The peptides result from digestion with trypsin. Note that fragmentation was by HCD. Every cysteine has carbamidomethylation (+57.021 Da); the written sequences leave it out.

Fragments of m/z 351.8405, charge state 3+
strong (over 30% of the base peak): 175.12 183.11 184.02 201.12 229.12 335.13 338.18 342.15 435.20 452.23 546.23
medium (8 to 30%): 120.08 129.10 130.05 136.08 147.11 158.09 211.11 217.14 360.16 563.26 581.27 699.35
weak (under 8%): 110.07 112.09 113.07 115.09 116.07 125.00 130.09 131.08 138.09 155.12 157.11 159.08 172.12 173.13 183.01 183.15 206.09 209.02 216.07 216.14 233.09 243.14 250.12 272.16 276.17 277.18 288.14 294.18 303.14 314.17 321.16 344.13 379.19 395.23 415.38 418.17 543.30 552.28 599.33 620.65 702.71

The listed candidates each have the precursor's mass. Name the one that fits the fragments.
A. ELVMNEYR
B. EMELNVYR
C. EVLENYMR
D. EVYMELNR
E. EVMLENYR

E, EVMLENYR.

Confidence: secure
Matched peaks: {"y1": 175.12, "y3": 452.23, "b2": 229.12, "y2": 338.18, "y3-17": 435.20, "a2": 201.12, "b3-18": 342.15, "b3": 360.16, "y4-18": 563.26, "immonium Y": 136.08, "y1-17": 158.09, "b2-18": 211.11, "y4": 581.27, "int(LE)": 243.14, "y1-18": 157.11, "y2-17": 321.16, "immonium R-17": 112.09}